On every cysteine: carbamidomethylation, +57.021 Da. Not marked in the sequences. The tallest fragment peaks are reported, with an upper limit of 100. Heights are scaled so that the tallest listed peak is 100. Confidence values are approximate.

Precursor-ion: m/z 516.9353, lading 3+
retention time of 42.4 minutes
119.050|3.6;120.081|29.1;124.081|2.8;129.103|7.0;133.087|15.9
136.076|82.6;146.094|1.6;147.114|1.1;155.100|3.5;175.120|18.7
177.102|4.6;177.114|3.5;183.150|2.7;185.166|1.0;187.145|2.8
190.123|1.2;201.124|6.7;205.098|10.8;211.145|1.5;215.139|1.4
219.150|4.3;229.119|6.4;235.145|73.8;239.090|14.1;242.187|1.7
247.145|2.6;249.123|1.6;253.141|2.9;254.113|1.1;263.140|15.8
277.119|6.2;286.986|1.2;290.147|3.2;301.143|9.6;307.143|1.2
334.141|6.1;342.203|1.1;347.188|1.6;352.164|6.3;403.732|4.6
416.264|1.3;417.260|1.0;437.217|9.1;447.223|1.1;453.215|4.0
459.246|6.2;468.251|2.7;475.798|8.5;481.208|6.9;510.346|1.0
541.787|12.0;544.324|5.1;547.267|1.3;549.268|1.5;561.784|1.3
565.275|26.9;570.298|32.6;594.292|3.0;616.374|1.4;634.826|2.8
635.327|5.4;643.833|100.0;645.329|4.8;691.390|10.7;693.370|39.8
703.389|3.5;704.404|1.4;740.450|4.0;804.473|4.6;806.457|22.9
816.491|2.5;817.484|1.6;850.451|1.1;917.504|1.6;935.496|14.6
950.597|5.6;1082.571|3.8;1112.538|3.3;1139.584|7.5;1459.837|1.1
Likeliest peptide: YVFGFELKQFDR [0.99]
Formula: C75H105N17O19
Precursor mass error: +4.4 ppm
Matched intensity: 76%
Backbone bonds with an ion: 10 of 11
Source protein: Melanoma-associated antigen F1 (MAGEF1, Q9HAY2)
Measured neutral mass: 1547.784 Da
Interpreted peaks: immonium F = 120.081, immonium Y = 136.076, y(1) = 175.120, internal-FG-CO = 177.102, internal-FG = 205.098, internal-VF-CO = 219.150, a(2) = 235.145, internal-LK = 242.187, internal-VF = 247.145, internal-FE-CO = 249.123, b(2) = 263.140, internal-FE = 277.119, y(2) = 290.147, internal-GFE = 334.141, y(5)^2 = 347.188, y(6)^2 = 403.732, y(3) = 437.217, internal-GFEL = 447.223, y(7)-H2O^2 = 459.246, y(7)^2 = 468.251, internal-FGFE = 481.208, y(8)^2 = 541.787, y(4)-H2O = 547.267, y(9)-NH3^2 = 561.784, y(4) = 565.275, y(9)^2 = 570.298, y(10)-H2O^2 = 634.826, y(10)^2 = 643.833, y(5) = 693.370, y(6) = 806.457, y(7) = 935.496, y(8) = 1082.571, y(9) = 1139.584

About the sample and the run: Sample from Homo sapiens. Peptides were produced with trypsin as the protease. Fragmentation by HCD.